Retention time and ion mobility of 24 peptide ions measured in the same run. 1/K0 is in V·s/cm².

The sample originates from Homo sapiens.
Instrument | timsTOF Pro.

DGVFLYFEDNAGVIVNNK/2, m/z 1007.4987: 89.7 min, 1/K0 1.217
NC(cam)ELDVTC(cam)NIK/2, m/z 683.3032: 42.7 min, 1/K0 0.952
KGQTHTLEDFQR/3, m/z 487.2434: 22.3 min, 1/K0 0.789
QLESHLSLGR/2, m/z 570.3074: 33.0 min, 1/K0 0.907
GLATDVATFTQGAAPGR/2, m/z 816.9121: 61.3 min, 1/K0 1.025
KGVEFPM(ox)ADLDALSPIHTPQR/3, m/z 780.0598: 78.6 min, 1/K0 0.915
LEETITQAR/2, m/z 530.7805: 29.2 min, 1/K0 0.862
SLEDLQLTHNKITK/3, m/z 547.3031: 40.4 min, 1/K0 0.817
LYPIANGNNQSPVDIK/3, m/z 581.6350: 55.0 min, 1/K0 0.817
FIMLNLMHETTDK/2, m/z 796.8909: 67.4 min, 1/K0 1.079
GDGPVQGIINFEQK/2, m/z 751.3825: 62.9 min, 1/K0 1.021
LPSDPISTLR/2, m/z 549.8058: 53.3 min, 1/K0 0.877
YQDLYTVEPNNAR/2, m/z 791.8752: 43.2 min, 1/K0 1.009
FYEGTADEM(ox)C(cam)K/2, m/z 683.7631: 26.4 min, 1/K0 0.935
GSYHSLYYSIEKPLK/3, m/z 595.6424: 45.4 min, 1/K0 0.877
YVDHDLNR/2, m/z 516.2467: 16.5 min, 1/K0 0.848
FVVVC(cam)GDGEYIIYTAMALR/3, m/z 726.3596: 99.6 min, 1/K0 0.977
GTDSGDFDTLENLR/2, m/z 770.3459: 58.7 min, 1/K0 1.006
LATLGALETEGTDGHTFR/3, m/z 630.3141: 56.1 min, 1/K0 0.910
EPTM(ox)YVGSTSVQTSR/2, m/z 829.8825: 34.1 min, 1/K0 1.033
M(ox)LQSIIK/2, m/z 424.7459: 35.0 min, 1/K0 0.789
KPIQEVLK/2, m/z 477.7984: 23.8 min, 1/K0 0.807
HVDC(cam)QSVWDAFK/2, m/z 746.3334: 55.8 min, 1/K0 1.000
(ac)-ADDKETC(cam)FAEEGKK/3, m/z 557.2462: 21.6 min, 1/K0 0.805